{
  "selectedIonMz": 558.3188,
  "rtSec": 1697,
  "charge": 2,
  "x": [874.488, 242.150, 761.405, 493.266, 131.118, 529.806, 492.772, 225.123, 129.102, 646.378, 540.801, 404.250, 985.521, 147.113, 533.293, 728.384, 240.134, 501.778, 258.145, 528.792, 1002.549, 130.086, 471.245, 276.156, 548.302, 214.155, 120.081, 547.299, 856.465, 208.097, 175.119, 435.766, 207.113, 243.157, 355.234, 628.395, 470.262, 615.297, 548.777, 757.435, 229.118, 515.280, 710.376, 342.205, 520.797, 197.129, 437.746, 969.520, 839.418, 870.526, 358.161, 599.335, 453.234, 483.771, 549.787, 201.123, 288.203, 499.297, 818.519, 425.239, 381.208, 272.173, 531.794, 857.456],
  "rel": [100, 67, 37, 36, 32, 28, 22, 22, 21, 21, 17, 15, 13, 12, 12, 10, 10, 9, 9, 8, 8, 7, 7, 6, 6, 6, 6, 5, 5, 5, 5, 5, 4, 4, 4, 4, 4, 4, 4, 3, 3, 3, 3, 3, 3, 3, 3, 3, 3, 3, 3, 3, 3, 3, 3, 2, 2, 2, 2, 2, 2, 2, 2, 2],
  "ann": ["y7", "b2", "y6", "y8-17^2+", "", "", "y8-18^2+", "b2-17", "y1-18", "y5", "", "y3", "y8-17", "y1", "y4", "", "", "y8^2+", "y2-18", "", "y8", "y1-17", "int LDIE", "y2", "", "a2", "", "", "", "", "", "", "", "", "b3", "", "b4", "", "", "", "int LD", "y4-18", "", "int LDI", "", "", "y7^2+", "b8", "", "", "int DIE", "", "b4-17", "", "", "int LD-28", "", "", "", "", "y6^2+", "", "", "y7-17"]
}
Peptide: LQLDIEKEK
Assignment confidence: secure
Modifications: none; Chemical formula: C49H86N12O17; Calculated monoisotopic mass: 1114.6234 Da; Mass error: -0.3 ppm

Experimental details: Conditions of this sample: run type: standard. Spectra were acquired by HCD fragmentation. Material: synthetic peptides.